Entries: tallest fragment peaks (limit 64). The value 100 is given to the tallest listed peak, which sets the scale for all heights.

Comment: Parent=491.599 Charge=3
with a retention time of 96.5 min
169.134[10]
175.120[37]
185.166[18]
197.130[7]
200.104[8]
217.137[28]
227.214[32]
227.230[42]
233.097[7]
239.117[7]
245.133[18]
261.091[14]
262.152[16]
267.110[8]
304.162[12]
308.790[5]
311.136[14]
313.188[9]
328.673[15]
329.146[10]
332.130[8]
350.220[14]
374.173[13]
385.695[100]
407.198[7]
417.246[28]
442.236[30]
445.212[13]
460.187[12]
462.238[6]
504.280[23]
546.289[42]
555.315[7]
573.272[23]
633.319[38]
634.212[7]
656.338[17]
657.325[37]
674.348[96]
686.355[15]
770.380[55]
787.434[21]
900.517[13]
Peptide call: IMEAQLLQELER (confidence 0.99)
Elemental formula: C63H109N17O21S
Backbone bonds with an ion: 10 of 11
Protein's organism: Danio rerio
Measured neutral mass: 1471.775 Da
What each peak is:
| m/z | ion |
|---|---|
| 175.120 | y1 |
| 304.162 | y2 |
| 417.246 | y3 |
| 546.289 | y4 |
| 674.348 | y5 |
| 787.434 | y6 |
| 900.517 | y7 |
| 245.133 | b2 |
| 374.173 | b3 |
| 445.212 | b4 |
| 573.272 | b5 |
| 686.355 | b6 |
| 656.338 | y5-H2O |
| 657.325 | y5-NH3 |
| 328.673 | y5-H2O++ |
| 217.137 | a2 |
| 200.104 | AQ internal |
| 233.097 | ME-CO internal |
| 261.091 | ME internal |
| 311.136 | EAQ-H2O internal |
| 313.188 | AQL internal |
| 329.146 | EAQ internal |
| 332.130 | MEA internal |
| 460.187 | MEAQ internal |

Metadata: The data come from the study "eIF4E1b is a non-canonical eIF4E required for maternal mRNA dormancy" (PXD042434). The sample originates from Danio rerio. The digesting enzyme was trypsin. Precursor fragmentation: HCD.